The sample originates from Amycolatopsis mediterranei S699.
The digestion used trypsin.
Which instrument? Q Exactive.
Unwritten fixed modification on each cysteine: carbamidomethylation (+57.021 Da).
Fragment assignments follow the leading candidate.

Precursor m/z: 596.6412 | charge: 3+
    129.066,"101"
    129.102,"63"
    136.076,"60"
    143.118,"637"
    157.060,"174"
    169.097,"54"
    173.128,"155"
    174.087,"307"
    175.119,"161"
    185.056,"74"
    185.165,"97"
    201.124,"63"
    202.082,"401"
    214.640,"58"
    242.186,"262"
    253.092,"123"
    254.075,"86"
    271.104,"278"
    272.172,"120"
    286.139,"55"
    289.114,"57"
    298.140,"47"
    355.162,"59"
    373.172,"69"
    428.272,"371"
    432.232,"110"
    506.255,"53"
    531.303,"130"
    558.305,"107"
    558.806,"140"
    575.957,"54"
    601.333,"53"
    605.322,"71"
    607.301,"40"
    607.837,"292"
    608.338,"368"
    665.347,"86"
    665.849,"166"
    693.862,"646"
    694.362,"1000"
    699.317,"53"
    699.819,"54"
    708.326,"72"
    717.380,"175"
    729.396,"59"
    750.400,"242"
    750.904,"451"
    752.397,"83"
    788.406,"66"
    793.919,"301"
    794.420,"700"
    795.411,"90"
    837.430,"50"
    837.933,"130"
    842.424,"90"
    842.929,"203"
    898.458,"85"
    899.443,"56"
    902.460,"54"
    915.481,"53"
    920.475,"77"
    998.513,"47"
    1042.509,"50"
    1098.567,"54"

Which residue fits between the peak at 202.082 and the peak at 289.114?
With a residue mass of 87.032, serine (S) matches the gap of 87.032.

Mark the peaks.
174.087,a2
175.119,y1
185.056,b2-NH3
202.082,b2
214.640,y3 2+
271.104,b3-H2O
272.172,y2
286.139,internal-IGD
289.114,b3
373.172,internal-SIGD
428.272,y3
558.305,y9 2+
558.806,y9 2+ iso1
607.837,y10 2+
608.338,y10 2+ iso1
665.347,y11 2+
693.862,y12 2+
694.362,y12 2+ iso1
750.400,y13 2+
793.919,y14 2+
837.430,y15 2+
898.458,y7-NH3
915.481,y7
1098.567,y9-NH3

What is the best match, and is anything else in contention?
{"NSSIGDVTVCVLDRPR": 0.99}

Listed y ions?
y1, y2, y3, y7, y9, y10, y11, y12, y13, y14 and y15.